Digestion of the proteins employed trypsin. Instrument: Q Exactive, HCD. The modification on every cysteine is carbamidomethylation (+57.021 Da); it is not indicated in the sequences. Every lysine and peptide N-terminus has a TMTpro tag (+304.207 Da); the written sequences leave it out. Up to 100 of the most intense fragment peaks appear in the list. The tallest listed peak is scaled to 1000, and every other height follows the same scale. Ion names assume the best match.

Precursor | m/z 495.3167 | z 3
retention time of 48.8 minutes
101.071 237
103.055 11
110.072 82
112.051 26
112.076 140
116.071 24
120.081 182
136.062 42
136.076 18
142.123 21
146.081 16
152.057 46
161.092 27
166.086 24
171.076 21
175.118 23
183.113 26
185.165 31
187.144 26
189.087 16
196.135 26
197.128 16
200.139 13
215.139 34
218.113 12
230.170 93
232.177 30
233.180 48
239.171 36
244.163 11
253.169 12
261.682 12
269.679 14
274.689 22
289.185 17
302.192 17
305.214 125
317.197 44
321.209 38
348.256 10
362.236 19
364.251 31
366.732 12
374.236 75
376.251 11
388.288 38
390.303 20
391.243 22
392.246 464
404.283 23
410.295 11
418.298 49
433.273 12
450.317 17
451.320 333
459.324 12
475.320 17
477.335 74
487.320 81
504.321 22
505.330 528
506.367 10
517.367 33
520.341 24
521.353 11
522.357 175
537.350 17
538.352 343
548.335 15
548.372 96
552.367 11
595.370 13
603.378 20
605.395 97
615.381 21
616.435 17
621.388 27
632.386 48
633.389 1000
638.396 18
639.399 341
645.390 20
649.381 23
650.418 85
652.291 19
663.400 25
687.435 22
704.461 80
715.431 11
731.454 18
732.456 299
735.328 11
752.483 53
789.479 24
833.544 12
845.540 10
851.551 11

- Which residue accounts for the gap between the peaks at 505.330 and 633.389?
  gap=128.059; residue=glutamine (Q); residue mass=128.059

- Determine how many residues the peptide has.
  8 residues.

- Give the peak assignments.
  y1 +K 451.320 | y2 +S 538.352 | y2^2 269.679 | y3 +T 639.399 | y4 +L 752.483 | y5 +V 851.551 | b1 +S 392.246 | b2 +I 505.330 | b3 +Q 633.389 | b4 +V 732.456 | b5 +L 845.540 | y2-H2O 520.341 | y3-H2O 621.388 | y5-H2O 833.544 | b2-H2O 487.320 | b3-H2O 615.381 | b4-NH3 715.431 | a1 364.251 | a2 477.335 | a3 605.395 | a4 704.461 | int TS-CO 161.092 | int TS-H2O 171.076 | int LT-CO 187.144 | int TS 189.087 | int LT-H2O 197.128 | int LT 215.139 | Imm-Q 101.071 | tag ion 305.214

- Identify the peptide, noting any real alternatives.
  SIQVLTSK
Confidence: very high